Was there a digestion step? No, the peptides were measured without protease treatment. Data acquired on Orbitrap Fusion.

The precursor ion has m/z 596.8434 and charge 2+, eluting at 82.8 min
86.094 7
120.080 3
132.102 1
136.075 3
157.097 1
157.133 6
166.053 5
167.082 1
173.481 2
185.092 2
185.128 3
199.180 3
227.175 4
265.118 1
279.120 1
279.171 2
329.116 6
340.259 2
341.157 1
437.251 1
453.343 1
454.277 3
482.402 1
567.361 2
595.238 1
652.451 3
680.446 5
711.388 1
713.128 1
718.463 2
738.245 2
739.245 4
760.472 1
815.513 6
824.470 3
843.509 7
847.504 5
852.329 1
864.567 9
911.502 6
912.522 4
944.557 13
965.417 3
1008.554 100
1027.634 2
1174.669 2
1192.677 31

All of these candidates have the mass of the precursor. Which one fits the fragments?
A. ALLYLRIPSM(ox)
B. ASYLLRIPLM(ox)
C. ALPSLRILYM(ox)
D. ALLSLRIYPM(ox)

Option C.

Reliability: 0.99
Matched peaks: {"166.05": "y1 +M(ox)", "329.12": "y2 +Y", "711.39": "y5 +RIL", "824.47": "y6 +L", "911.50": "y7 +S", "1008.55": "y8 +P", "185.13": "b2 +AL", "864.57": "b8", "1027.63": "b9 +Y", "265.12": "y2-CH4SO", "760.47": "y6-CH4SO", "847.50": "y7-CH4SO", "944.56": "y8-CH4SO", "157.13": "a2", "1192.68": "prec", "157.10": "internal-PS-CO", "167.08": "internal-PS-H2O", "185.09": "internal-PS", "199.18": "internal-IL-CO", "227.18": "internal-IL", "454.28": "internal-PSLR", "567.36": "internal-PSLRI", "680.45": "internal-PSLRIL", "86.09": "imm. L/I", "136.08": "imm. Y"}